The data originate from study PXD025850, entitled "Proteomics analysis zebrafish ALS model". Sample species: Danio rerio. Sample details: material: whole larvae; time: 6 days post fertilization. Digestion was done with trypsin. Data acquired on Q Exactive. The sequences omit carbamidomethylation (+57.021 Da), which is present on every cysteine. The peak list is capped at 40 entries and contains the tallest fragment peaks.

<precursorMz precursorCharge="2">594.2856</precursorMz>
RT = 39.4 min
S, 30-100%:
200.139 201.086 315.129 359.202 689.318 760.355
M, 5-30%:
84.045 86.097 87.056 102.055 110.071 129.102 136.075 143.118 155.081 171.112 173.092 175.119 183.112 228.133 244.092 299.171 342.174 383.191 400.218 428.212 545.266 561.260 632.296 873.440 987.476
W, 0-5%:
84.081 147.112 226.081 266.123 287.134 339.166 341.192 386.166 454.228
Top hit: AENIAGASDPSR
Confidence: 99%
Molecular formula: C47H78N16O20
Share of listed intensity explained: 85%
Cleavages seen: 8 of 11
Source protein: Titin isoform X1 (ttn.1, A0AC58GHJ4)
Protein positions: 8930-8941
Labelled peaks:
ion	m/z
E-H2O immonium	84.045
L/I immonium	86.097
N immonium	87.056
E immonium	102.055
a2	173.092
y1	175.119
int NI-CO	200.139
b2	201.086
int EN-H2O	226.081
int NI	228.133
int EN	244.092
a3	287.134
int NIA	299.171
b3	315.129
y3-H2O	341.192
y3-NH3	342.174
y3	359.202
a4	400.218
b4	428.212
y5	561.260
y6	632.296
y7	689.318
y8	760.355
y9	873.440
y10	987.476